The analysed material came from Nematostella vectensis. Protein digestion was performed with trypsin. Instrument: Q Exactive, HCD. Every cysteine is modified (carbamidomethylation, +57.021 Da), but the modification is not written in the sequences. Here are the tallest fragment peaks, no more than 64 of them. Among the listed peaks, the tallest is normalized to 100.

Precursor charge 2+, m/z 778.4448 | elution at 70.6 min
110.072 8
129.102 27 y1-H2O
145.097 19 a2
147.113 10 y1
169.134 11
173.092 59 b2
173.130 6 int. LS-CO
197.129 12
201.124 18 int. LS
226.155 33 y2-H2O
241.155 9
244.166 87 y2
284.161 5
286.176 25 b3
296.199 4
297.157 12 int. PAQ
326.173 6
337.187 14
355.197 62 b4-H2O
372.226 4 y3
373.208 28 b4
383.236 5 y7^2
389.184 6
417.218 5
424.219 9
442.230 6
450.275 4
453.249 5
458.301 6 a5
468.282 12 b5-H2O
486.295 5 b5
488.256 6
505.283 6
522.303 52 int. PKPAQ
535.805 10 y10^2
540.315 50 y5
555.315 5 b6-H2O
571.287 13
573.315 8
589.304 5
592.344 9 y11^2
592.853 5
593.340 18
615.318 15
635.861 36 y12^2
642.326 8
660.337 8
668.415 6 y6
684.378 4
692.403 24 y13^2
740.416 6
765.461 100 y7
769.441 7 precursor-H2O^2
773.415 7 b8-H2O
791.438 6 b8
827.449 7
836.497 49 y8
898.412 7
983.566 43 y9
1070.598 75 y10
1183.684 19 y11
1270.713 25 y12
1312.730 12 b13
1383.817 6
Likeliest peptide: TALSLSFAPKPAQPK 99%
Molecular formula: C72H118N18O20
Share of listed intensity explained: 81%
Bonds covered: 12 of 14
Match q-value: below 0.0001
Source protein: Anamorsin homolog (v1g167244, A7S710)
Protein positions: 147-161
Measured neutral mass: 1554.875 Da
Order not fixed by the main ion series: T1-A2, P11-A12